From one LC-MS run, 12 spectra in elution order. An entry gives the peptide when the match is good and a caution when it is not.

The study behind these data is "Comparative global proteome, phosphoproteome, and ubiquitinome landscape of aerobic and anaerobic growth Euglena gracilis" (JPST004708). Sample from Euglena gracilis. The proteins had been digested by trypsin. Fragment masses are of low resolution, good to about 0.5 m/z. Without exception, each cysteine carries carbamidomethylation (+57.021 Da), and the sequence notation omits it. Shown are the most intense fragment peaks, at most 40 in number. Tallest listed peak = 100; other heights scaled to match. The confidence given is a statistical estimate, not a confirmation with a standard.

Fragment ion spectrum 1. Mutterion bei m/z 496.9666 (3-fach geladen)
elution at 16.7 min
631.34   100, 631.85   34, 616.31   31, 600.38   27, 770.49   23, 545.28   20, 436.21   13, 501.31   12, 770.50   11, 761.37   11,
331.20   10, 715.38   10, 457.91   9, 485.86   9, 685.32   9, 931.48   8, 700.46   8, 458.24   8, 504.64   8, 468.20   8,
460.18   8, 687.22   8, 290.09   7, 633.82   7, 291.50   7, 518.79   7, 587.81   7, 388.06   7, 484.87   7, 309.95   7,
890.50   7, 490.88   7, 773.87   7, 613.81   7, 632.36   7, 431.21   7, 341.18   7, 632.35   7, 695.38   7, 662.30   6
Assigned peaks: 331.20 [y3+ +ALK], 501.31 [y5+ +VA], 600.38 [y6+ +V], 770.49 [y8+ +AV], 518.79 [y10++ +HE], 631.34 [y12++ +PQ], 695.38 [y13++ +K], 485.86 [b9-H2O++], 436.21 [b4-NH3+ or b8-H2O++]
Best match: VKPQHEAVVVAALK
Match probability: 99%
Also possible: none close
Theoretical neutral mass: 1487.8824 Da; Cleavages seen: 7 of 13; Neutral mass: 1487.878 Da

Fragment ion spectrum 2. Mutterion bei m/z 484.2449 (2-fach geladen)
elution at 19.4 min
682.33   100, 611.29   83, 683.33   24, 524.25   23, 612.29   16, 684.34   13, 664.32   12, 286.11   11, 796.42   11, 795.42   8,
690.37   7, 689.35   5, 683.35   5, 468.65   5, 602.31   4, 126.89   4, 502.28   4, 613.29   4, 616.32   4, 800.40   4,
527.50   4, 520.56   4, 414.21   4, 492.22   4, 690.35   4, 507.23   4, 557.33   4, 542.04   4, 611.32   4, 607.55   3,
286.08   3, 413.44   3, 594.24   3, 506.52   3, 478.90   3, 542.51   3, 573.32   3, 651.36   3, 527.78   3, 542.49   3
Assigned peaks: 524.25 [y4+], 611.29 [y5+ +S], 682.33 [y6+ +A], 795.42 [y7+ +I], 286.11 [b3+ +GDI], 507.23 [y4-NH3+], 594.24 [y5-NH3+], 573.32 [b6-H2O+], 664.32 [y6-H2O+ or a7+], 683.33 [y6+ iso1]
Best match: GDIASFTTR
Match probability: 99%
Also possible: none close
Theoretical neutral mass: 966.4771 Da; Cleavages seen: 4 of 8; Neutral mass: 966.475 Da

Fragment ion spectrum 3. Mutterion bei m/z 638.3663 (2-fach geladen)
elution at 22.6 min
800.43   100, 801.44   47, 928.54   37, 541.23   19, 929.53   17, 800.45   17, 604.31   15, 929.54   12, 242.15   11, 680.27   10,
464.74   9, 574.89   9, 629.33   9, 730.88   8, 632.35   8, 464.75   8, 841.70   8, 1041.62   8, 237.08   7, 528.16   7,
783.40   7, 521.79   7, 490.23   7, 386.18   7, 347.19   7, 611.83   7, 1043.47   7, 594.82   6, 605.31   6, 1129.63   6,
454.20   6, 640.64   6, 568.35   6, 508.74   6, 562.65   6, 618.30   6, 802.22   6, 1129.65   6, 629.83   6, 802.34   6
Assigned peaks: 347.19 [y3+ +SLK], 604.31 [y5+ +QE], 800.43 [y7+ +PV], 928.54 [y8+ +K], 464.74 [y8++], 1041.62 [y9+ +I], 594.82 [y10++ +F], 929.53 [b8+], 508.74 [b9++ +S], 1129.63 [b10+ +L], 242.15 [y2-H2O+], 629.33 [prec-H2O++], 605.31 [y5+ iso1]
Best match: SFIKPVQESLK
Match probability: 99%
Also possible: none close
Theoretical neutral mass: 1274.7234 Da; Cleavages seen: 8 of 10; Neutral mass: 1274.718 Da

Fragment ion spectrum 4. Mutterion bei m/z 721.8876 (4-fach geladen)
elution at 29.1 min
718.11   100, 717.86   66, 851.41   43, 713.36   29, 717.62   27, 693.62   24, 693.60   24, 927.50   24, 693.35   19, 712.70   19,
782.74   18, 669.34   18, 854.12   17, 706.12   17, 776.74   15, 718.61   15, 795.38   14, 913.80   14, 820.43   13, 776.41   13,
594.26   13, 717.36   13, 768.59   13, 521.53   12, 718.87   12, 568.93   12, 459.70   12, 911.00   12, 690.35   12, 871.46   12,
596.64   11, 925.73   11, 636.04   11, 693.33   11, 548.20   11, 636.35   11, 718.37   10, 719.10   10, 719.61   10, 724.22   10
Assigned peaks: 594.26 [y5+], 693.62 [y6+ +V], 851.41 [y8+ +TG], 927.50 [b8-H2O+ or y16++], 717.86 [prec-H2O++++]
Best match: NPNTIKNYSILLRYQSKTGVM(ox)NVSK
Match probability: 90%
Also possible: none close
Theoretical neutral mass: 2883.5277 Da; Cleavages seen: 3 of 24; Neutral mass: 2883.521 Da

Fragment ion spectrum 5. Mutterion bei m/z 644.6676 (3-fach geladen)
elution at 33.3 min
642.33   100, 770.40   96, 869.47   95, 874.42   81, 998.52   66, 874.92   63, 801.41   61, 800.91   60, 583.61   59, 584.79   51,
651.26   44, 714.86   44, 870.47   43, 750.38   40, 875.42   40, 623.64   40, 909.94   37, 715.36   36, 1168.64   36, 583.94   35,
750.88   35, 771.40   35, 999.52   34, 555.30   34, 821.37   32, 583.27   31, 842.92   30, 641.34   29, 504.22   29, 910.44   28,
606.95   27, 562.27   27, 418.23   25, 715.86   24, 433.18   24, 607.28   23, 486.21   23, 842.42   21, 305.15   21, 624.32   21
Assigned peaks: 305.15 [y3+ +TGK], 418.23 [y4+ +I], 555.30 [y5+ +H], 642.33 [y6+ +S], 770.40 [y7+ +Q], 869.47 [y8+ +V], 998.52 [y9+ +E], 1168.64 [y11+ +GL], 641.34 [y12++ +L], 714.86 [y13++ +M(ox)], 750.38 [y14++ +A], 801.41 [y15++ +T], 874.42 [y16++ +M(ox)], 583.61 [y16+++], 909.94 [y17++ +A], 606.95 [y17+++], 433.18 [b4+], 504.22 [b5+ +A], 651.26 [b6+ +M(ox)], 821.37 [b8+ +LG], 624.32 [y6-H2O+], 486.21 [b5-H2O+], 771.40 [y7+ iso1], 870.47 [y8+ iso1], 999.52 [y9+ iso1]
Best match: LAM(ox)TAM(ox)LGLEVQSHITGK
Match probability: 50%
Also possible: LAM(ox)TAM(ox)LGLEVQSHLTGK - 50%
Neutral mass: 1930.981 Da

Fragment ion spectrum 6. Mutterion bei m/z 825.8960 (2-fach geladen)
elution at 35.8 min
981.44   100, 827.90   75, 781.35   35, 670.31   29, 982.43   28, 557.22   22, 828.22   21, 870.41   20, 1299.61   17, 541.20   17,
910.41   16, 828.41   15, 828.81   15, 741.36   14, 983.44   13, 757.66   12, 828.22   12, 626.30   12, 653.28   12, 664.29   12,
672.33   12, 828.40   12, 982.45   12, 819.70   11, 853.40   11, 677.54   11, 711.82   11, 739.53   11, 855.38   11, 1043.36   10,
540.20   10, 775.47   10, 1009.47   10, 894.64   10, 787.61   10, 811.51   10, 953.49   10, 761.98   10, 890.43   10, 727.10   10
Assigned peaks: 781.35 [y7+], 910.41 [y8+ +E], 981.44 [y9+ +A], 711.82 [y13++], 557.22 [b5+], 670.31 [b6+ +I], 741.36 [b7+ +A], 870.41 [b8+ +E], 540.20 [b5-NH3+], 653.28 [b6-NH3+], 853.40 [b8-NH3+], 1009.47 [b10-NH3+], 982.43 [y9+ iso1]
Best match: VEVDNIAEGVDFSEK
Match probability: 90%
Also possible: none close
Theoretical neutral mass: 1649.7784 Da; Cleavages seen: 5 of 14; Neutral mass: 1649.777 Da

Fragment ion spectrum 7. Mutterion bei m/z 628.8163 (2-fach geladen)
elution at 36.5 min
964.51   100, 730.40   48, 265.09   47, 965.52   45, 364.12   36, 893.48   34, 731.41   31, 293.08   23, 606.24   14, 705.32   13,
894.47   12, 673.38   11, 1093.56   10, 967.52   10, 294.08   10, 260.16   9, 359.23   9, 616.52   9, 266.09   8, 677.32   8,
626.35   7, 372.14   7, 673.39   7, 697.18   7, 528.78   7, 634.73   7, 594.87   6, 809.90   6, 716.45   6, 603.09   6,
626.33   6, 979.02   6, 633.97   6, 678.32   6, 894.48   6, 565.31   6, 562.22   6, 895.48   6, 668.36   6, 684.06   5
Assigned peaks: 260.16 [y2+ +LK], 359.23 [y3+ +V], 673.38 [y5+ +WQ], 730.40 [y6+ +G], 893.48 [y7+ +Y], 964.51 [y8+ +A], 1093.56 [y9+ +E], 293.08 [b2+ +YE], 364.12 [b3+ +A], 265.09 [a2+], 894.47 [y7+ iso1], 965.52 [y8+ iso1]
Best match: YEAYGWQVLK
Match probability: 99%
Also possible: none close
Theoretical neutral mass: 1255.6237 Da; Cleavages seen: 7 of 9; Neutral mass: 1255.618 Da

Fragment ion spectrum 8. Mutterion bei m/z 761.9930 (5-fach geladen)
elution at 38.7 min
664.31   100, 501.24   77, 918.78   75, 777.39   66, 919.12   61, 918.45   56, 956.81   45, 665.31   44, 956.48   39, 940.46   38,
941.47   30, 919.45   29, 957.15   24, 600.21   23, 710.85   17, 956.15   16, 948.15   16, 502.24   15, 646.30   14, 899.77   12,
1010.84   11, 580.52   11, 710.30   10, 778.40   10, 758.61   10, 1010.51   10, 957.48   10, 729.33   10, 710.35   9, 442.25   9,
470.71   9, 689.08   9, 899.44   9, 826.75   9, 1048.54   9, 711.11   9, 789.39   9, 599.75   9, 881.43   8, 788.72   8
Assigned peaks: 501.24 [y5+], 664.31 [y6+ +Y], 777.39 [y7+ +L], 940.46 [y8+ +Y], 470.71 [y8++], 788.72 [b22+++], 899.77 [b25+++ +LYG], 918.78 [b26+++ +G], 956.48 [b27+++ +I], 1010.84 [b28+++ +Y], 729.33 [b8-NH3+], 1048.54 [b10-NH3+ or b29+++], 758.61 [prec-H2O^5], 502.24 [y5+ iso1], 665.31 [y6+ iso1], 778.40 [y7+ iso1]
Best match: AGSKPYAARYVGSM(ox)VSDVHRTILYGGIYLYPADAK
Match probability: 90%
Also possible: none close
Theoretical neutral mass: 3804.9298 Da; Cleavages seen: 7 of 34; Neutral mass: 3804.929 Da

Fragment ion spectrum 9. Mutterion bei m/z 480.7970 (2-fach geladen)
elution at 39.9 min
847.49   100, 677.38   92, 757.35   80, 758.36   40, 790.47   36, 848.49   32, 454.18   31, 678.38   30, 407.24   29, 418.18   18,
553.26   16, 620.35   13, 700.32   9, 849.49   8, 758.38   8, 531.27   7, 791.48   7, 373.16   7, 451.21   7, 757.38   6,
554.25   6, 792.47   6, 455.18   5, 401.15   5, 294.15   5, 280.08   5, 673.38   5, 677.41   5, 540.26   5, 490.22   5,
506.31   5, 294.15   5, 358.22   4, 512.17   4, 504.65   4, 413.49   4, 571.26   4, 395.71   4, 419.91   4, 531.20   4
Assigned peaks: 407.24 [y3+ +FIK], 506.31 [y4+ +V], 620.35 [y5+ +N], 677.38 [y6+ +G], 790.47 [y7+ +I], 395.71 [y7++], 847.49 [y8+ +G], 673.38 [a7+], 791.48 [y7+ iso1], 848.49 [y8+ iso1]
Best match: LGIGNVFIK
Match probability: 99%
Also possible: none close
Theoretical neutral mass: 959.5804 Da; Cleavages seen: 6 of 8; Neutral mass: 959.579 Da

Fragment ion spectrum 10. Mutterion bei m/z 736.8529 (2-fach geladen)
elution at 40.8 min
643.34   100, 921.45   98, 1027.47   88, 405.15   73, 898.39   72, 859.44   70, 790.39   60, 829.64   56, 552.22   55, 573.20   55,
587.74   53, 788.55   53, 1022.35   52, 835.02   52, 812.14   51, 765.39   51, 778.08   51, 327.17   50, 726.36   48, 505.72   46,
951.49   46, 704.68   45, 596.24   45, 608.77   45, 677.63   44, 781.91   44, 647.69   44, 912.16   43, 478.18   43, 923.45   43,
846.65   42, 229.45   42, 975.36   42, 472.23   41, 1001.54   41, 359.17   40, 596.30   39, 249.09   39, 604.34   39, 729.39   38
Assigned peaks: 359.17 [y3+ +SPR], 643.34 [y6+ +GQV], 790.39 [y7+ +F], 921.45 [y8+ +M], 405.15 [b3+ +FEQ], 552.22 [b4+ +F], 249.09 [a2+]
Best match: FEQFMFGQVSPR
Match probability: 90%
Also possible: none close
Theoretical neutral mass: 1471.6918 Da; Cleavages seen: 5 of 11; Neutral mass: 1471.691 Da

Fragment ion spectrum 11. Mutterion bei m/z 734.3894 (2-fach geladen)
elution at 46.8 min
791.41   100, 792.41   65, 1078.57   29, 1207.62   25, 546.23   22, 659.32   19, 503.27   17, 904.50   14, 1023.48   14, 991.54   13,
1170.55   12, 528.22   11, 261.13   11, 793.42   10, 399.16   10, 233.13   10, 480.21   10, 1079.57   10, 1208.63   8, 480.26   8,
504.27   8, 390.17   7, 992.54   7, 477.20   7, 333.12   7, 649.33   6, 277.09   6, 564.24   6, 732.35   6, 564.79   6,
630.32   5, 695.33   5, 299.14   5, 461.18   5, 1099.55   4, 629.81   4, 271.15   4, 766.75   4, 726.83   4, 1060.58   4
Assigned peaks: 480.21 [y4+], 791.41 [y7+ +PVD], 904.50 [y8+ +I], 991.54 [y9+ +S], 1078.57 [y10+ +S], 1207.62 [y11+ +E], 261.13 [b2+ +LF], 390.17 [b3+ +E], 477.20 [b4+ +S], 564.24 [b5+ +S], 277.09 [y2-NH3+], 1060.58 [y10-H2O+], 546.23 [b5-H2O+], 659.32 [b6-H2O+], 233.13 [a2+], 649.33 [a6+], 792.41 [y7+ iso1], 992.54 [y9+ iso1], 1079.57 [y10+ iso1], 1208.63 [y11+ iso1]
Best match: LFESSIPVDSVFK
Match probability: 99%
Also possible: none close
Theoretical neutral mass: 1466.7657 Da; Cleavages seen: 6 of 12; Neutral mass: 1466.764 Da

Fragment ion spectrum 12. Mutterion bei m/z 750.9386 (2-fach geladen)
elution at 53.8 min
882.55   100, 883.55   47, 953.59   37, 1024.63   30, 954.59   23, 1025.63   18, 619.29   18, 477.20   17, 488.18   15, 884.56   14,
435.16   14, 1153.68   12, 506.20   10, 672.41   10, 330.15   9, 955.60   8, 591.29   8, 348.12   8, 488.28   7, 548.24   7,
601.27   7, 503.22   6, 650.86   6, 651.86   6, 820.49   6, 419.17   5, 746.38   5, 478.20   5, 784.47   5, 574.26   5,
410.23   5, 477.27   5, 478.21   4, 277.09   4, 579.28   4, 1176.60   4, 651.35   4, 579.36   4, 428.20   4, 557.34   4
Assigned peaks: 488.18 [y4+], 672.41 [y6+ +AL], 882.55 [y8+ +PI], 953.59 [y9+ +A], 1024.63 [y10+ +A], 1153.68 [y11+ +E], 650.86 [y12++ +F], 348.12 [b3+ +LSF], 477.20 [b4+ +E], 548.24 [b5+ +A], 619.29 [b6+ +A], 330.15 [b3-H2O+], 591.29 [a6+], 883.55 [y8+ iso1], 954.59 [y9+ iso1], 1025.63 [y10+ iso1]
Best match: LSFEAAPIALLVEK
Match probability: 99%
Also possible: none close
Theoretical neutral mass: 1499.8599 Da; Cleavages seen: 7 of 13; Neutral mass: 1499.863 Da